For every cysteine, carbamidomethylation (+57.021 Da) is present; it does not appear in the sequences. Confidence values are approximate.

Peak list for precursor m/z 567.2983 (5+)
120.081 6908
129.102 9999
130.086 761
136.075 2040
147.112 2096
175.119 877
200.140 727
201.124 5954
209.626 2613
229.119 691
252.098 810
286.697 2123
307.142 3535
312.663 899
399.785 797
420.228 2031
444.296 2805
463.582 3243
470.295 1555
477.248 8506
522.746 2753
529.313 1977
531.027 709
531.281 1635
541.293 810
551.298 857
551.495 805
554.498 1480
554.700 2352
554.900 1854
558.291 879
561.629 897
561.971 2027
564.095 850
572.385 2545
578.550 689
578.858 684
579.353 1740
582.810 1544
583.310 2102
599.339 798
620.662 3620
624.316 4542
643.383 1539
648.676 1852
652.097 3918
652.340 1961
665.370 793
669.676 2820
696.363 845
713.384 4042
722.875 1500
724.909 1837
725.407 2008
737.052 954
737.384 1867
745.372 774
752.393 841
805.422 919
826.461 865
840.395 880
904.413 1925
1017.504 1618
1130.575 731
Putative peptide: DIKLENLM(+15.99)LDKDGHIKITDFGLCK (0.50) / DLKLENLM(+15.99)LDKDGHIKITDFGLCK (0.50)
Leucine and isoleucine cannot be told apart here.
Identified fragments for the first candidate:
y(1) 147.112
y(2) 307.142
y(3) 420.228
y(4) 477.248
y(5) 624.316
y(5)²⁺ 312.663
y(7) 840.395
y(9)²⁺ 541.293
y(12)³⁺ 463.582
y(13)²⁺ 752.393
y(16)³⁺ 620.662
y(17)³⁺ 669.676
y(19)³⁺ 745.372
b(2) 229.119
b(4) 470.295
b(5) 599.339
b(6) 713.384
b(7) 826.461
b(11)²⁺ 665.370
b(12)²⁺ 722.875
b(19)³⁺ 737.052
y(1)-H2O 129.102
y(1)-NH3 130.086
b(6)-NH3 696.363
a(2) 201.124
prec-CH4SO⁵⁺ 554.498
imm F 120.081
prec-CH4SO⁵⁺ M+1 554.700
prec-CH4SO⁵⁺ M+2 554.900
b(19)³⁺ M+1 737.384

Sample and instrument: Sample organism: Homo sapiens. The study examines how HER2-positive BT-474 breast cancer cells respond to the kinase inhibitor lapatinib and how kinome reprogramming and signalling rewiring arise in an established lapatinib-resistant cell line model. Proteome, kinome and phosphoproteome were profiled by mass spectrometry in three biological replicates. Sample conditions: material: cultured breast cancer cells. The protein sample was treated with trypsin for digestion. The fragments were produced by HCD.